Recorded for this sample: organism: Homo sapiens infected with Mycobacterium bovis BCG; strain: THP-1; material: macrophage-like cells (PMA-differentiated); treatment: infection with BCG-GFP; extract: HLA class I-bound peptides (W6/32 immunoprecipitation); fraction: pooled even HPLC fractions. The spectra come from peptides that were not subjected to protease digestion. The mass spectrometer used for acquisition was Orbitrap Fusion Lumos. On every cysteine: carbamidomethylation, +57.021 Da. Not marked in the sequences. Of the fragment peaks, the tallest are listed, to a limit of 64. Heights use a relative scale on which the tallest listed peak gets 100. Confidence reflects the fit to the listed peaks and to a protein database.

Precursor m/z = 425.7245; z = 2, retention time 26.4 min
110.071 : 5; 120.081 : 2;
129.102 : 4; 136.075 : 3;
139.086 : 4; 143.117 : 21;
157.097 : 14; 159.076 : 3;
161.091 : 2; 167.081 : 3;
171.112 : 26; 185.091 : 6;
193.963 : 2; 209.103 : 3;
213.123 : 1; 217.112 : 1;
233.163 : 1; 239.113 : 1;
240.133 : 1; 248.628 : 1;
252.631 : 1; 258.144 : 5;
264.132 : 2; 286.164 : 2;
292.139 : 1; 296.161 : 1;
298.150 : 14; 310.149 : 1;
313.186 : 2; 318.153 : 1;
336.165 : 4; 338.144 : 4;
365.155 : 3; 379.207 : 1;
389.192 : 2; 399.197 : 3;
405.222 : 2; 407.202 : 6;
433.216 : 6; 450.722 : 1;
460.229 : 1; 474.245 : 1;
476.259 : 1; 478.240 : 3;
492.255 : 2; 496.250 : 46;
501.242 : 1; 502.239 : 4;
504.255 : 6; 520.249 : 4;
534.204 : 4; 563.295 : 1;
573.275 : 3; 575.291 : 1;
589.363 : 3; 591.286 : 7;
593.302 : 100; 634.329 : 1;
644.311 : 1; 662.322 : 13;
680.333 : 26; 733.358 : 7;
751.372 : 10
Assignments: 161.091 = y2; 298.150 = y3; 399.197 = y4; 496.250 = y5; 248.628 = y5++; 593.302 = y6; 680.333 = y7; 751.372 = y8; 171.112 = b2; 258.144 = b3; 478.240 = y5-H2O; 575.291 = y6-H2O; 662.322 = y7-H2O; 733.358 = y8-H2O; 240.133 = b3-H2O; 143.117 = a2; 157.097 = internal-SP-CO; 159.076 = internal-AS; 167.081 = internal-SP-H2O; 185.091 = internal-SP; 209.103 = internal-HA; 239.113 = internal-TH; 292.139 = internal-THA-H2O; 296.161 = internal-PPT; 310.149 = internal-THA; 318.153 = internal-PTH-H2O; 336.165 = internal-PTH; 407.202 = internal-PTHA; 433.216 = internal-PPTH; 504.255 = internal-PPTHA; 110.071 = imm. H
Sequence: VASPPTHAA
Match confidence: firm, 99%
Modifications: none | Calculated mass: 849.4345 Da | Share of listed intensity explained: 82% | Neutral mass: 849.434 Da | Residues the ladder does not order: none